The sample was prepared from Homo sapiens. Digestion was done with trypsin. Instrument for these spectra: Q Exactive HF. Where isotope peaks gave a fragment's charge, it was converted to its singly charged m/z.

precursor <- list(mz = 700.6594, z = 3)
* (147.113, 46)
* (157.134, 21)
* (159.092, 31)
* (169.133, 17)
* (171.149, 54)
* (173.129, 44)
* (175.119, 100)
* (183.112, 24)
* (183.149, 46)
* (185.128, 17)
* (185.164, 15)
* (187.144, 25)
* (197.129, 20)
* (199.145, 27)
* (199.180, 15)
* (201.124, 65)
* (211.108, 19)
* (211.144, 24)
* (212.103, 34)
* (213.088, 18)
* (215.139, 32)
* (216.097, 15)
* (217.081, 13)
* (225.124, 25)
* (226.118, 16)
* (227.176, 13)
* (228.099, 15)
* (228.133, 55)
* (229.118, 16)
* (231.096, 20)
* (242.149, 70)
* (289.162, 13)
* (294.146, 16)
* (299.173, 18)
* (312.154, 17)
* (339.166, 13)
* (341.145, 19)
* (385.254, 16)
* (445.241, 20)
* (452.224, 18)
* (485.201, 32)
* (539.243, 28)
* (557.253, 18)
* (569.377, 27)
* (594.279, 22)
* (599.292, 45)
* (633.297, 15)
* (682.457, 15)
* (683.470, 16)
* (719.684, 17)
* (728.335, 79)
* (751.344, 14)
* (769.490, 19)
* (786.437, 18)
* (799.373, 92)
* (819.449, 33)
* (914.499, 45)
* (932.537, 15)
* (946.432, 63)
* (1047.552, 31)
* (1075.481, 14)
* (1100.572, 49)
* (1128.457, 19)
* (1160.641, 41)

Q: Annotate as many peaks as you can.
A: 175.119 (y1) | 289.162 (y2) | 452.224 (y3) | 599.292 (y4) | 728.335 (y5) | 799.373 (y6) | 946.432 (y7) | 1075.481 (y8) | 557.253 (b5) | 539.243 (b5-18) | 231.096 (a2) | 299.173 (internal LNA) | 341.145 (internal PNE)

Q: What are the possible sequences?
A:
  EELNAISGPNEFAEFYNR	99%

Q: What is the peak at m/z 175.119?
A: The ion y1 gives the peak at m/z 175.119; it corresponds to the last residue (R), charge 1+.

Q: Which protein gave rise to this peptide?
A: Splicing factor 3A subunit 3 (SF3A3, Q12874), residues 70 to 87.

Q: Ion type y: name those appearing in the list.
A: y1, y2, y3, y4, y5, y6, y7 and y8.